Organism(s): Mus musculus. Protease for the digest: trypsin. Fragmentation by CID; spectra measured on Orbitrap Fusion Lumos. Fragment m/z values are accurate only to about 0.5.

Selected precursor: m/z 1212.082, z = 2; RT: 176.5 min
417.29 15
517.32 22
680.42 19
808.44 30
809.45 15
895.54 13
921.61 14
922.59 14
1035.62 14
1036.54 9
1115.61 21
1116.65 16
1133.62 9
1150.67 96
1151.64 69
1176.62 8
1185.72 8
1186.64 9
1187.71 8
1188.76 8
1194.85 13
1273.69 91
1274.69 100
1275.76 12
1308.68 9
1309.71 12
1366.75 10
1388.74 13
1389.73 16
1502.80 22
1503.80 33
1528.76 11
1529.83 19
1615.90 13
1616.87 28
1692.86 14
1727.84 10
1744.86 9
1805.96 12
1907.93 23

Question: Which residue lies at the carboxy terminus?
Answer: It is arginine (R).

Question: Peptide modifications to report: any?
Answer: Yes. To report: a TMT 6/10/11-plex tag on the N-terminus.

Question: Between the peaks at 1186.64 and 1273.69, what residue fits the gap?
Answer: A residue mass of 87.03, that of serine (S), matches the observed gap of 87.05.

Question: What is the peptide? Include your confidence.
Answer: (tmt)-ASEYQLNDSAGYYLSDLER
How sure: 0.99

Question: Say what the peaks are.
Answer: 417.29: y3, 517.32: b3, 680.42: b4, 808.44: b5, 809.45: b5 isotope, 895.54: y7, 921.61: b6, 1035.62: b7, 1036.54: b7 isotope, 1115.61: y9, 1116.65: y9 isotope, 1133.62: b8-NH3, 1150.67: b8, 1151.64: b8 isotope, 1186.64: y10, 1187.71: y10 isotope, 1273.69: y11, 1308.68: b10, 1388.74: y12, 1502.80: y13, 1528.76: b12, 1615.90: y14

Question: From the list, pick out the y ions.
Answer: y3, y7, y9, y10, y11, y12, y13 and y14.

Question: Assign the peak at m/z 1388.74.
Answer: What appears at m/z 1388.74 is y12, namely the last 12 residues (DSAGYYLSDLER), charge 1+.